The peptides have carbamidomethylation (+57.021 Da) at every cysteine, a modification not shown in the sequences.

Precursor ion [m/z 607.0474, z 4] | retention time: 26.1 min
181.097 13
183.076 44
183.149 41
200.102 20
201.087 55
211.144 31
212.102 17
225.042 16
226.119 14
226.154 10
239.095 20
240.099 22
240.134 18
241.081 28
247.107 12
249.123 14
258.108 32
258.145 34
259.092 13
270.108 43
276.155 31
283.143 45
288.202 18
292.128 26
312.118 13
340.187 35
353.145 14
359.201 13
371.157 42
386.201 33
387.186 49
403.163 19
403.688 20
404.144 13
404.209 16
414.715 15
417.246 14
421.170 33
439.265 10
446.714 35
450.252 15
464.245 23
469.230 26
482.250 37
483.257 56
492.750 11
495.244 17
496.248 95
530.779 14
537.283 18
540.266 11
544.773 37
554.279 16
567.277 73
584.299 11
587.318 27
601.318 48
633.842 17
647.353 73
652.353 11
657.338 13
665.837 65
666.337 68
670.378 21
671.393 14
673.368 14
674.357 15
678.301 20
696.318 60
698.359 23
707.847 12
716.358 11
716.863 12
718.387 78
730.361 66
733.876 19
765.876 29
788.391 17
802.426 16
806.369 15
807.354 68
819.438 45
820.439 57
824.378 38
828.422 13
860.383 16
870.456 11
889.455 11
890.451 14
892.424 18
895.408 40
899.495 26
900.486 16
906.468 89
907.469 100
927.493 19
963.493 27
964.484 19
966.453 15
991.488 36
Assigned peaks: 276.155 y2, 404.209 y3, 567.277 y4, 696.318 y5, 824.378 y6, 895.408 y7, 966.453 y8, 537.283 b4, 892.424 b7, 446.714 b7++, 991.488 b8, 496.248 b8++, 544.773 b9++, 601.318 b10++, 665.837 b11++, 730.361 b12++, 765.876 b13++, 258.145 y2-H2O, 386.201 y3-H2O, 387.186 y3-NH3, 678.301 y5-H2O, 806.369 y6-H2O, 807.354 y6-NH3, 403.688 y6-H2O++, 828.422 b7-CH4SO, 927.493 b8-CH4SO, 963.493 a8, 340.187 int. PLE, 403.163 int. QEY-H2O, 421.170 int. QEY, 469.230 int. PLEE, 540.266 int. PLEEA, 666.337 b11++ isotope
Call: KHRDHAM[Oxidation]VPLEEAAQEYQEK, firm
Modifications: oxidation on M7 | Molecular formula: C103H161N31O35S | Monoisotopic mass: 2424.1492 Da | Error: +4.6 ppm | Bond coverage: 13 of 19 | Taxon: Homo sapiens | Neutral mass: 2424.160 Da | Order not fixed by the main ion series: K1-D4, H5-M7, E19-K20

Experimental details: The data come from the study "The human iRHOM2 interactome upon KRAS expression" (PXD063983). The sample analysed here came from Homo sapiens. The sample: material: cells (anti-HA immunoprecipitate); genotype: empty vector; treatment: KRAS G12V expression; medium: DMEM high glucose with 10% FBS; extract: anti-HA pull-down, on-bead tryptic digest. The proteins underwent trypsin digestion. Measured on Q Exactive (HCD).